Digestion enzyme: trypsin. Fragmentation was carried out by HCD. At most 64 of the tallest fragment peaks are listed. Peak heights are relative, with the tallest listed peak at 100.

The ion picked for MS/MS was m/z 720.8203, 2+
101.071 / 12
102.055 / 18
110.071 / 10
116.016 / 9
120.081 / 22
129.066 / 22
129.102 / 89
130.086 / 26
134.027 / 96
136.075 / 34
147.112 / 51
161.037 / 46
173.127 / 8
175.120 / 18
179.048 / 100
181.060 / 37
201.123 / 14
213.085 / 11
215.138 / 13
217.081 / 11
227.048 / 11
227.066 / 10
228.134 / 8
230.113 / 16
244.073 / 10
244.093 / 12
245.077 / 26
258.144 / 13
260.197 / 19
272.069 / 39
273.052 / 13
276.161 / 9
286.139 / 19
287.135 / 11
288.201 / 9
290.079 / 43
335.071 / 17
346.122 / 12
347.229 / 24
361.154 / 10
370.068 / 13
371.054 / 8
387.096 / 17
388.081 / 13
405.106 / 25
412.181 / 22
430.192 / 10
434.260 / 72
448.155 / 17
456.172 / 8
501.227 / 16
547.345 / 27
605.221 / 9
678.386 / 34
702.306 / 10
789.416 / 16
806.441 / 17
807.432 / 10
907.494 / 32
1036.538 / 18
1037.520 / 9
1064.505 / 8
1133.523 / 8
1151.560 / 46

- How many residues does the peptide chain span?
  A total of 12 residues.

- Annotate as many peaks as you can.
  * 147.112 = y1 +K
* 260.197 = y2 +L
* 347.229 = y3 +S
* 434.260 = y4 +S
* 547.345 = y5 +I
* 678.386 = y6 +M
* 806.441 = y7 +Q
* 907.494 = y8 +T
* 1036.538 = y9 +E
* 1151.560 = y10 +D
* 290.079 = b2 +C[Carbamidomethyl]Q[Deamidated]
* 405.106 = b3 +D
* 129.102 = y1-H2O
* 130.086 = y1-NH3
* 789.416 = y7-NH3
* 272.069 = b2-H2O
* 273.052 = b2-NH3
* 387.096 = b3-H2O
* 388.081 = b3-NH3
* 346.122 = internal DET
* 361.154 = internal TQM
* 101.071 = imm(Q)
* 102.055 = imm(E)

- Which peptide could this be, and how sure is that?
  C[Carbamidomethyl]Q[Deamidated]DETQMISSLK (confidence 0.99)

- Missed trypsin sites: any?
  No missed sites.

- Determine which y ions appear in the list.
  y1, y2, y3, y4, y5, y6, y7, y8, y9 and y10.

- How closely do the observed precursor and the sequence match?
  The mass error is -0.8 ppm, as the calculated m/z is 720.8209.